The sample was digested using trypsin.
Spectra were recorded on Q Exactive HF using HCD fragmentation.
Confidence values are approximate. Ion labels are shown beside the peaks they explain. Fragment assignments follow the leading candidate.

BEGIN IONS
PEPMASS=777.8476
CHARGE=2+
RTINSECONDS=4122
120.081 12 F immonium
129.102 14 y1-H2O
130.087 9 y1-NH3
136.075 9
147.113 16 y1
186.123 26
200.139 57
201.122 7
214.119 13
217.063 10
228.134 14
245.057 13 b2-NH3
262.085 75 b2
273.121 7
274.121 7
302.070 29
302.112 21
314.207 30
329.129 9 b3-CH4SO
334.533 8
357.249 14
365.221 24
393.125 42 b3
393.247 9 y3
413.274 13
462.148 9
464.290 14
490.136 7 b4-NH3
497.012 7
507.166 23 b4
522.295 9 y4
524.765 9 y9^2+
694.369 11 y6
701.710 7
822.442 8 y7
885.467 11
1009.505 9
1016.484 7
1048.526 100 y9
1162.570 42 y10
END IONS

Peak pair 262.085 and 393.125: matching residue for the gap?
Delta = 131.040; match: methionine (M) (residue mass 131.040).

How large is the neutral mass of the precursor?
Taking the proton mass 1.00728 off the m/z and then multiplying by 2 gives 1553.681 Da.

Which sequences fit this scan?
  M(ox)NMNPEQTAEFVK, 99%

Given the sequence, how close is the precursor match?
Theoretical m/z 777.8500; mass error -3.1 ppm.